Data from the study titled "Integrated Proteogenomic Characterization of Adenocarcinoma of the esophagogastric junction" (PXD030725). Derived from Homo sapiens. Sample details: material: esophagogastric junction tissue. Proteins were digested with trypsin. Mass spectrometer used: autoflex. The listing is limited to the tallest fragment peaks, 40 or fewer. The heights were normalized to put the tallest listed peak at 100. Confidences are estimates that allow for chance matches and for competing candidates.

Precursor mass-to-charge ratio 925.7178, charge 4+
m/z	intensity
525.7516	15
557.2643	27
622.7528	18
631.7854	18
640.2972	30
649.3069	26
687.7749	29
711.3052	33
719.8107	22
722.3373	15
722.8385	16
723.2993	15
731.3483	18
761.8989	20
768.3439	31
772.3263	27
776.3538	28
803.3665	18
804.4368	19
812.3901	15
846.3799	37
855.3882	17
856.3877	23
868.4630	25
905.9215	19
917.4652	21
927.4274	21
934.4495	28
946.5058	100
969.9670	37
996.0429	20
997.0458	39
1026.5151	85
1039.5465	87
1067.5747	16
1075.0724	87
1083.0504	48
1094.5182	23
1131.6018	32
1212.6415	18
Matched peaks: 868.4630 -> y15++, 946.5058 -> y17++ +GV, 996.0429 -> y18++ +V, 1039.5465 -> y19++ +S, 1075.0724 -> y20++ +A, 1131.6018 -> y21++ +L, 804.4368 -> b8+, 719.8107 -> b13++, 776.3538 -> b14++ +L, 855.3882 -> b16++ +AS, 711.3052 -> b13-NH3++, 803.3665 -> b15-NH3++, 846.3799 -> b16-H2O++
Interpretation: GNTPLHLAC[+57.0215]EQGC[+57.0215]LASVGVLTQSC[+57.0215]TTPHLHSILK
Chance of being right: 60%
Could also be: none of these (40%)
Observed mass: 3698.842 Da